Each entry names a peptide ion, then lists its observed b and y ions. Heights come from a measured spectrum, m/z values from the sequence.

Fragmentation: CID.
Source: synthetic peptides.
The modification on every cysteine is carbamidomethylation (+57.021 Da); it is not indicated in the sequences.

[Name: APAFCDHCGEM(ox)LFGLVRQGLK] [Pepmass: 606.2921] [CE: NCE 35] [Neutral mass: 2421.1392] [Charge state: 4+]
                mass    RelativeIntensity                  ion
             201.131                    1                 y5^3
             223.142                    1                 y4^2
             234.154                    1                 y6^3
             240.134                    2                   b3
             260.197                    1                   y2
             271.848                    1                 y7^3
             301.193                    1                 y5^2
             317.218                    1                   y3
             339.878                    1                 y9^3
             350.727                    1                 y6^2
             377.573                    1                y10^3
             387.203                    1                   b4
             400.163                    2                 b7^2
             407.269                    1                 y7^2
             426.585                    1                y11^3
             435.780                    1                 y8^2
             445.277                    1                   y4
             469.599                    1                y12^3
             480.179                    2                 b8^2
             488.606                    1                y13^3
             508.689                    1                 b9^2
             509.314                    2                 y9^2
             541.950                    8                y14^3
             547.233                    2                   b5
             565.856                    1                y10^2
             573.211                   26                b10^2
             601.378                    1                   y5
             625.978                    2                y16^3
             639.374                    3                y11^2
             646.728                    2                b11^2
             659.964                    1                b17^3
             662.260                    1                   b6
             679.322                   18                y17^3
             700.446                    2                   y6
             702.650                    1                b18^3
             703.270                    3                b12^2
             721.657                    4                b19^3
             728.345                   12                y18^3
             732.406                    8                y13^2
             752.024                  100                y19^3
             759.352                    1                b20^3
             776.805                    1                b13^2
             784.375                   19                y20^3
             799.319                    2                   b7
             805.315                    1                b14^2
             812.421                    8                y14^2
             813.531                    4                   y7
             861.857                    1                b15^2
             870.552                    2                   y8
             880.950                    1                y15^2
             911.391                    1                b16^2
             938.464                    2                y16^2
             959.350                    1                   b8
             989.442                    1                b17^2
            1016.371                    1                   b9
            1017.620                    1                   y9
            1018.479                    1                y17^2
            1053.471                    1                b18^2
            1081.982                    1                b19^2
            1092.013                    1                y18^2
            1130.704                    1                  y10
            1145.414                    1                  b10
            1277.740                    1                  y11

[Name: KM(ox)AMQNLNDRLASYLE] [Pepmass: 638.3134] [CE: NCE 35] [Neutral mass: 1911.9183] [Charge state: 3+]
                mass    RelativeIntensity                  ion
             261.145                    5                   y2
             276.138                    1                   b2
             347.175                    1                   b3
             417.204                    1                 b7^2
             424.208                    2                   y3
             426.235                    1                 y7^2
             474.225                    1                 b8^2
             478.215                    1                   b4
             483.748                    1                 y8^2
             511.240                    3                   y4
             582.277                    3                   y5
             597.312                    1                y10^2
             606.274                    3                   b5
             609.790                    4                b10^2
             654.333                    1                y11^2
             666.332                    2                b11^2
             695.361                    1                   y6
             701.850                   16                b12^2
             718.362                    1                y12^2
             720.317                    5                   b6
             745.366                   10                b13^2
             783.883                    4                y13^2
             819.401                    7                y14^2
             826.898                   53                b14^2
             833.401                    2                   b7
             851.462                    1                   y7
             883.440                  100                b15^2
             892.919                    6                y15^2
             947.444                    1                   b8
             966.489                    1                   y8
            1062.471                    1                   b9
            1080.532                    1                   y9
            1193.616                    1                  y10
            1218.572                    1                  b10
            1307.659                    1                  y11

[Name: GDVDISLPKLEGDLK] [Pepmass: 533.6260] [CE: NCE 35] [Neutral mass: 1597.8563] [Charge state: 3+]
                mass    RelativeIntensity                  ion
             173.056                    6                   b2
             188.116                    1                 y3^2
             260.197                    8                   y2
             272.124                   11                   b3
             281.148                    1                 y5^2
             337.690                    1                 y6^2
             375.224                    1                   y3
             387.151                    7                   b4
             432.245                    1                   y4
             450.263                   16                 y8^2
             463.253                    1                 b9^2
             500.235                   19                   b5
             506.806                   13                 y9^2
             519.795                    1                b10^2
             550.322                   64                y10^2
             561.288                    1                   y5
             584.316                    2                b11^2
             587.267                    5                   b6
             606.864                   67                y11^2
             664.377                  100                y12^2
             670.341                    6                b13^2
             674.372                    1                   y6
             700.351                    3                   b7
             713.911                   73                y13^2
             726.883                    1                b14^2
             771.425                    1                y14^2
             797.404                    1                   b8
             802.467                    1                   y7
             899.520                    1                   y8
             925.499                    1                   b9
            1012.604                    1                   y9
            1038.583                    1                  b10
            1099.636                    1                  y10
            1167.626                    1                  b11
            1224.647                    1                  b12